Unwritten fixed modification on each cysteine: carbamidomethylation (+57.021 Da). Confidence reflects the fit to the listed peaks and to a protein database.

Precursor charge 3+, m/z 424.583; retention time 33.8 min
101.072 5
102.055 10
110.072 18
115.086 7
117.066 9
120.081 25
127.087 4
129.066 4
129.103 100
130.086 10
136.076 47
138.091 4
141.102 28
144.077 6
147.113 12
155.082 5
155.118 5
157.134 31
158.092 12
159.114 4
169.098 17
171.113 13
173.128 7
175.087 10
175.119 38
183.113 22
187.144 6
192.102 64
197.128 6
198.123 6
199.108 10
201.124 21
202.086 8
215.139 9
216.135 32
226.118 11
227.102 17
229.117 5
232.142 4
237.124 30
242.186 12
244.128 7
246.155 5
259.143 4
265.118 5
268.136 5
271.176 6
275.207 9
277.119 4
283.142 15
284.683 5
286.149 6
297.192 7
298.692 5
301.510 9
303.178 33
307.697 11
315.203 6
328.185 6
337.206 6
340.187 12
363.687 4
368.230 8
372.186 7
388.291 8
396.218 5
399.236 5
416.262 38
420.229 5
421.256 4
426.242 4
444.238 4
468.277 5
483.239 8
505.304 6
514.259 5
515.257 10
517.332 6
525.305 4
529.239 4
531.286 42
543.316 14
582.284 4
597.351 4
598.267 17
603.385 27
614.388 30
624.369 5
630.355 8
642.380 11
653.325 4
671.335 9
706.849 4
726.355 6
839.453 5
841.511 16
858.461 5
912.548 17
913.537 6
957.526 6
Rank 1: VSKVEVVDLGAR
Reliability: 99%
Other contenders: -
Modified residues: none
Formula: C55H98N16O18
Matched intensity: 24%
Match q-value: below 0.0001
Neutral mass: 1270.727 Da
Residues the ladder does not order: V1-K3
Peak assignments: 102.06: imm(E) | 158.09: y1-NH3 | 159.11: a2 | 169.10: b2-H2O | 175.12: y1 | 246.16: y2 | 286.15: y3-NH3 | 297.19: b3-H2O | 303.18: y3 | 315.20: b3 | 328.19: int. VEV | 399.24: y4-NH3 | 416.26: y4 | 420.23: b8-NH3++ | 514.26: y5-NH3 | 525.31: b5-H2O | 531.29: y5 | 543.32: b5 | 624.37: b6-H2O | 630.36: y6 | 642.38: b6 | 839.45: b8-NH3 | 858.46: y8 | 957.53: y9
Another precursor seems to contribute: YTPAGGLPELKK (3+, m/z 425.25): 147.11: y1 | 265.12: b2 | 275.21: y2 | 388.29: y3 | 517.33: y4 | 614.39: y5 | 841.51: y8 | 912.55: y9

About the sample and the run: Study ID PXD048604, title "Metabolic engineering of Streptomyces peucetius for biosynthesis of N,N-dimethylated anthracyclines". The sample was sourced from Streptomyces peucetius subsp. caesius. The enzyme used for digestion was trypsin. Note that the data were acquired on Q Exactive HF with HCD fragmentation.